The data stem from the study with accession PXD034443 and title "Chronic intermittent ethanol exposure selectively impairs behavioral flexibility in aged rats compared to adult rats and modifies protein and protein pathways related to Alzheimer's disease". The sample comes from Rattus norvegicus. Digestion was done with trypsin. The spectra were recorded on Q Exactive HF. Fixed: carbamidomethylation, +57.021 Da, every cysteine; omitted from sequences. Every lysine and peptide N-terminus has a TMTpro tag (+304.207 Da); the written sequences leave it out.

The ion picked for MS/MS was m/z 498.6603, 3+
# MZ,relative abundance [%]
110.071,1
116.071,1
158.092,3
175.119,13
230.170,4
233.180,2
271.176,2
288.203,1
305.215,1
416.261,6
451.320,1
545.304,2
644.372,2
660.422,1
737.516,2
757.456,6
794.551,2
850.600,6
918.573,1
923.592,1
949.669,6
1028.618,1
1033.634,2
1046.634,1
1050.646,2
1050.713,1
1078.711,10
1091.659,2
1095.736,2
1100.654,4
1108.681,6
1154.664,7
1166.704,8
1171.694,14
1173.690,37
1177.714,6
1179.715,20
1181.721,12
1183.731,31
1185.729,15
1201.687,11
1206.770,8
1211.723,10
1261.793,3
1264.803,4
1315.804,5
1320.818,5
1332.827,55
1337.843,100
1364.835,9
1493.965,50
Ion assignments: 175.12 = y_1, 288.20 = y_2, 416.26 = y_3, 545.30 = y_4, 644.37 = y_5, 757.46 = y_6, 737.52 = b_1, 850.60 = b_2, 949.67 = b_3, 1078.71 = b_4, 1206.77 = b_5, 158.09 = y_1-NH3, 271.18 = y_2-NH3, 1050.71 = a_4, 1493.97 = prec, 305.22 = cleaved tag
Likeliest peptide: KLVEQLR [probable]
Modifications: only the fixed ones
Formula: C55[13C]14H122N14[15N]4O17
Calculated mass: 1492.9586 Da
Error: +0.3 ppm
Cleavages seen: 6 of 6
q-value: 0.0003
Source protein: Guanine nucleotide-binding protein G(I)/G(S)/G(O) subunit gamma-7 (Gng7, P43425)
Order not fixed by the main ion series: none